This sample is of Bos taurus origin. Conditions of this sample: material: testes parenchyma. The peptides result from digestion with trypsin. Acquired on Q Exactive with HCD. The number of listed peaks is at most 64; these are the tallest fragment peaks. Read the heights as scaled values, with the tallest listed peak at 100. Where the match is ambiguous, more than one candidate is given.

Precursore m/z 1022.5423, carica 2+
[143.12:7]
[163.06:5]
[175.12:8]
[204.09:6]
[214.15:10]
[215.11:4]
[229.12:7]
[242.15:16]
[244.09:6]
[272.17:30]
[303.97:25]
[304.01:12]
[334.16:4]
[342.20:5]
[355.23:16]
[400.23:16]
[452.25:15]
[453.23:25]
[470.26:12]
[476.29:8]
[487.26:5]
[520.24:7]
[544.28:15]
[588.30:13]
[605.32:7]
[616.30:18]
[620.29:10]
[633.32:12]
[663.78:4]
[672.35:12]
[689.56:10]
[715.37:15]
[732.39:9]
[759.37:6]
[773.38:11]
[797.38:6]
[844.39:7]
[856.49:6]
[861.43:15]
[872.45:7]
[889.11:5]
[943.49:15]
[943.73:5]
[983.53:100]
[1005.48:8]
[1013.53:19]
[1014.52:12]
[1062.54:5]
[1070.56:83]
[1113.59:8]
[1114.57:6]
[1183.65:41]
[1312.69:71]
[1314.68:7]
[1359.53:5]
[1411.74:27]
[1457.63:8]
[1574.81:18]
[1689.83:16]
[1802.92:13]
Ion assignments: [(983.53, "y9"), (1070.56, "y10"), (1312.69, "y12"), (1183.65, "y11"), (1411.74, "y13"), (453.23, "b4-NH3"), (1013.53, "precursor-H2O++"), (616.30, "b5-NH3"), (1574.81, "y14"), (1689.83, "y15"), (242.15, "b2"), (355.23, "b3"), (400.23, "y3"), (715.37, "b6-NH3"), (544.28, "y5"), (452.25, "b4-H2O"), (861.43, "b7"), (1802.92, "y16"), (672.35, "y6"), (633.32, "b5"), (470.26, "b4"), (773.38, "y7"), (214.15, "a2"), (732.39, "b6"), (175.12, "y1"), (605.32, "a5"), (229.12, "int LD"), (487.26, "y4"), (342.20, "int LLD")]
Best candidate: QLLDYVELSPLTQGSPQR
ID confidence: 0.99
Modified residues: none
Molecular formula: C90H146N24O30
Calculated monoisotopic mass: 2043.0637 Da
Precursor error: +3.1 ppm
Matched intensity: 70%
Cleavages seen: 14 of 17
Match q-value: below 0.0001
Source protein: TRIO and F-actin binding protein (TRIOBP, F6RV75)
Organism: Bos taurus
Measured neutral mass: 2043.070 Da
Order not shown by the fragments: Q1-L2, P10-L11, P16-Q17